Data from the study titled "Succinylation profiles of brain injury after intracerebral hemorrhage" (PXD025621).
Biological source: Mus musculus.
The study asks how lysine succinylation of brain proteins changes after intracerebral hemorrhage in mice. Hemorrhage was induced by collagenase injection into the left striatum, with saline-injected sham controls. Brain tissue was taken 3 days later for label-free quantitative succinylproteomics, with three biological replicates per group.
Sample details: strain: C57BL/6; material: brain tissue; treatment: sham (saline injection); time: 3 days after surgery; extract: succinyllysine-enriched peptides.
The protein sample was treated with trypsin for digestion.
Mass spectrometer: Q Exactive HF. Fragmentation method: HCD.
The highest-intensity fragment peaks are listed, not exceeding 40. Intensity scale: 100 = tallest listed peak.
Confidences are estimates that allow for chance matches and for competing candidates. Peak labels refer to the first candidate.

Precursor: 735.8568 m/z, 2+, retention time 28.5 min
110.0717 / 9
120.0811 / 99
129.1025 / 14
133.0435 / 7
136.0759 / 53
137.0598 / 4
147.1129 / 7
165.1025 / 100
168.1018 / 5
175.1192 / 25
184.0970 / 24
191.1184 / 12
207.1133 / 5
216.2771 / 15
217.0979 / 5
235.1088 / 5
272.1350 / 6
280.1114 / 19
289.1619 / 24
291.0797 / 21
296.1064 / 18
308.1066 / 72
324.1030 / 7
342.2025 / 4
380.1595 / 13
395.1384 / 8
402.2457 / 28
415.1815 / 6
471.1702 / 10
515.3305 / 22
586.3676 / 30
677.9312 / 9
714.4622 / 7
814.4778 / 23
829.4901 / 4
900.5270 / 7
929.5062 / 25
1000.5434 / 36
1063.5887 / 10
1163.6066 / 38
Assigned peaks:
immonium F: 120.0811
immonium C(cam): 133.0435
immonium Y: 136.0759
y1: 175.1192
YA-CO internal: 207.1133
YA internal: 235.1088
y2-NH3: 272.1350
a2: 280.1114
y2: 289.1619
C[+57.0215]Y-CO internal: 296.1064
b2: 308.1066
C[+57.0215]Y internal: 324.1030
C[+57.0215]YA internal: 395.1384
y3: 402.2457
ADK[+100.0160] internal: 415.1815
b3: 471.1702
y4: 515.3305
y5: 586.3676
y6: 814.4778
y7: 929.5062
y8: 1000.5434
y9: 1163.6066
Proposed peptides:
  FC[+57.0215]YADK[+100.0160]ALLNR, probability 0.99
Precursor mass error: +1.2 ppm | Cleavages seen: 9 of 10 | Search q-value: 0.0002 | Protein match: Delta-1-pyrroline-5-carboxylate dehydrogenase, mitochondrial (Aldh4a1, Q8CHT0) | Position in protein: 93-103 | Species: Mus musculus | Order taken from the database: F1-C2